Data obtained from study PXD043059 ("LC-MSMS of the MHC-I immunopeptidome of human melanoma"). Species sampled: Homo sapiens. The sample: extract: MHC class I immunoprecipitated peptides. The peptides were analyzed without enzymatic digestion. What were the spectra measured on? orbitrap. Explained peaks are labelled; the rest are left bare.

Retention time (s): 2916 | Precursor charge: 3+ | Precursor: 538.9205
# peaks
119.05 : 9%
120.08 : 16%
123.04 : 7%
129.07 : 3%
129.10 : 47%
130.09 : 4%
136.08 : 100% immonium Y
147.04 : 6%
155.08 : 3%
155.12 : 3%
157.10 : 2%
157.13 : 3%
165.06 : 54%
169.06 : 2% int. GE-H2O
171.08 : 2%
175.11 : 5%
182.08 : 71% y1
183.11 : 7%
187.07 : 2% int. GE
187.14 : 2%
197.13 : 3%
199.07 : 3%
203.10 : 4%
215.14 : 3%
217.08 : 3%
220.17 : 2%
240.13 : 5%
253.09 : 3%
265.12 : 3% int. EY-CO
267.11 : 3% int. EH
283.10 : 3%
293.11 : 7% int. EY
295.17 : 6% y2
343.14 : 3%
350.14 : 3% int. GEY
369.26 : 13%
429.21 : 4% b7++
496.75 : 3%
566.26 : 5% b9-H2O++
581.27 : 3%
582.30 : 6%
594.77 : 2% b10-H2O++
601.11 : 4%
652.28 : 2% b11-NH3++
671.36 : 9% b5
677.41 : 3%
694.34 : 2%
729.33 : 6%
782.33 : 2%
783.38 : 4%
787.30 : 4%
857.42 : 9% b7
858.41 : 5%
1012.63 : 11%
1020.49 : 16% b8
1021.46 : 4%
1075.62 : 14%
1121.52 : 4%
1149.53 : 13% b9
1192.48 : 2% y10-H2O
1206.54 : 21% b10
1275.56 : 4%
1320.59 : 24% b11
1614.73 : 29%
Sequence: KYLEHGEYEGNLY
Confidence in the match: 0.99
Could also be: none close
Modified residues: none | Theoretical neutral mass: 1613.7362 Da | Mass error: +2.2 ppm | Share of listed intensity explained: 48% | Backbone bonds with an ion: 7 of 12 | Species: Homo sapiens | Observed mass: 1613.740 Da